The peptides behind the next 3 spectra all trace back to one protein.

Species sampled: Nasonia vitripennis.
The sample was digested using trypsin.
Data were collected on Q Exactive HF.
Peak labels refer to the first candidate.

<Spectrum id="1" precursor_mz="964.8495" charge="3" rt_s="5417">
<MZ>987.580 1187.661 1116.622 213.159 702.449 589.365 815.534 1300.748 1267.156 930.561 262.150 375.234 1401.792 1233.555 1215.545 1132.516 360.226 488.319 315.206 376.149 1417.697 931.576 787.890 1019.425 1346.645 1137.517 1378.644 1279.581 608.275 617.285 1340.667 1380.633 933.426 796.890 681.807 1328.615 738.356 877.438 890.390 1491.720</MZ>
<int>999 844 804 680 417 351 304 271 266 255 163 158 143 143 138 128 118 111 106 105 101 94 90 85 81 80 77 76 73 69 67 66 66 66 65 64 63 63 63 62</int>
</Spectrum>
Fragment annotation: 213.159 = b(2); 262.150 = y(2); 360.226 = b(3); 375.234 = y(3); 376.149 = PYD internal; 488.319 = y(4); 589.365 = y(5); 702.449 = y(6); 787.890 = b(14)-H2O^2+; 796.890 = b(14)^2+; 815.534 = y(7); 877.438 = b(8); 930.561 = y(8); 987.580 = y(9); 1116.622 = y(10); 1187.661 = y(11); 1267.156 = y(23)^2+; 1300.748 = y(12); 1378.644 = b(12); 1401.792 = y(13); 1491.720 = b(13)
Candidate peptides:
#1 VLFPYDAAKEDELTLAEGDIITLLSR 99%

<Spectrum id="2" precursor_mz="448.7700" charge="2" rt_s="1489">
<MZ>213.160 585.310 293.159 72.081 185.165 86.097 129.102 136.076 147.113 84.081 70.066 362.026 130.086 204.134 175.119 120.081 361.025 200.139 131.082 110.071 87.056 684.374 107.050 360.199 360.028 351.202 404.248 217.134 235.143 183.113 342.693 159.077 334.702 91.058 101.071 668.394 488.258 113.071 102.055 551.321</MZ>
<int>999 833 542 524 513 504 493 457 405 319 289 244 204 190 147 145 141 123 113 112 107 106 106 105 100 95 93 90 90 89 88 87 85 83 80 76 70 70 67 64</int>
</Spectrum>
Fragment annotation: 70.066 = imm(P); 72.081 = imm(V); 86.097 = imm(L/I); 101.071 = imm(Q); 175.119 = y(1); 185.165 = a(2); 213.160 = b(2); 293.159 = y(6)^2+; 342.693 = y(7)^2+; 360.199 = y(4); 488.258 = y(5); 585.310 = y(6); 684.374 = y(7)
Candidate peptides:
#1 VLVPQGGAR 99%

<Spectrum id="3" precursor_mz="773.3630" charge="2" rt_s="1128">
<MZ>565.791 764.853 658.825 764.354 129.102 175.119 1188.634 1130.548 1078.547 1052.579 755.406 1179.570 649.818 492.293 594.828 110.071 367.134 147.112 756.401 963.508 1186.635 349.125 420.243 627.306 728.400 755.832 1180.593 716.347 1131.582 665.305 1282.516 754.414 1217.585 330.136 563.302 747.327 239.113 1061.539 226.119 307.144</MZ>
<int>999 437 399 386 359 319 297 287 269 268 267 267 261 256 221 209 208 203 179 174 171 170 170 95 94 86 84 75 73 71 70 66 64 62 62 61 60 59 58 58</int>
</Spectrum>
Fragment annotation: 110.071 = imm(H); 129.102 = y(1)-H2O; 147.112 = y(1); 239.113 = HT internal; 349.125 = b(3)-H2O; 367.134 = b(3); 420.243 = y(4); 649.818 = y(13)-H2O^2+; 658.825 = y(13)^2+; 716.347 = y(14)^2+; 764.354 = p-H2O^2+; 764.853 = p-NH3^2+; 963.508 = y(10); 1078.547 = y(11); 1179.570 = y(12); 1282.516 = b(13)-H2O
Candidate peptides:
#1 NDHTDGTANSISSVK 99%

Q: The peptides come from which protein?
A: SH3 domain-containing protein (A0A7M7LKL8).

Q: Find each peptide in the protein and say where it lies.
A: VLVPQGGAR (54-62), VLFPYDAAKEDELTLAEGDIITLLSR (154-179), NDHTDGTANSISSVK (210-224).

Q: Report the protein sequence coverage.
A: 50 out of 530 residues (9%).